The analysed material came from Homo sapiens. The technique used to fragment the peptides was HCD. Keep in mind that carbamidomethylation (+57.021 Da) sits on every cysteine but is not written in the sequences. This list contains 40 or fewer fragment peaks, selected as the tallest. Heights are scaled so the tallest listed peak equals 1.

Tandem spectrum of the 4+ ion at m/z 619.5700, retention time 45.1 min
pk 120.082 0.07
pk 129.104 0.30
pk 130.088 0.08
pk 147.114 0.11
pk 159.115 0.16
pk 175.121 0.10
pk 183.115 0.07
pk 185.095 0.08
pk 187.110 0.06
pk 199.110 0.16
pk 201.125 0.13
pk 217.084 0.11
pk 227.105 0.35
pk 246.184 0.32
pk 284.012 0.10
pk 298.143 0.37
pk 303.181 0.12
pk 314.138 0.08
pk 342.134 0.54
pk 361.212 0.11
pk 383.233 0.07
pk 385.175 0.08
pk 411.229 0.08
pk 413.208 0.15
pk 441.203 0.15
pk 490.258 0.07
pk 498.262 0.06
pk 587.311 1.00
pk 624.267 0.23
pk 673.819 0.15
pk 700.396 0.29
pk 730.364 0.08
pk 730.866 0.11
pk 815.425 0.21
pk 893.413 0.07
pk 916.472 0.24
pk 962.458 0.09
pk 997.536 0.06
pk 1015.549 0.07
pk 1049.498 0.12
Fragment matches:
* 587.311 = y5
* 342.134 = internal PED
* 298.143 = internal PEA
* 227.105 = internal PE
* 246.184 = y2
* 129.104 = y1-H2O
* 700.396 = y6
* 916.472 = y8
* 815.425 = y7
* 199.110 = internal PE-CO
* 441.203 = internal PEDV
* 201.125 = internal IS
* 147.114 = y1
* 217.084 = internal TD
* 361.212 = y3
* 730.866 = b13^2+
* 411.229 = internal PEAI
* 130.088 = y1-NH3
* 185.095 = internal SP
* 385.175 = internal SPEA
* 314.138 = internal SPE
* 1015.549 = y9
* 490.258 = y4
* 183.115 = internal IS-H2O
* 997.536 = y9-H2O
Proposed peptide: VYDRGVCISPEAIVTDLPEDVK (prob. 90%)
PTMs: only the fixed ones
Precursor error: +5.9 ppm
Matched intensity: 76%
Backbone bonds with an ion: 9 of 21
From protein: Secreted frizzled-related protein 4 (SFRP4, Q6FHJ7)
Location: 130-151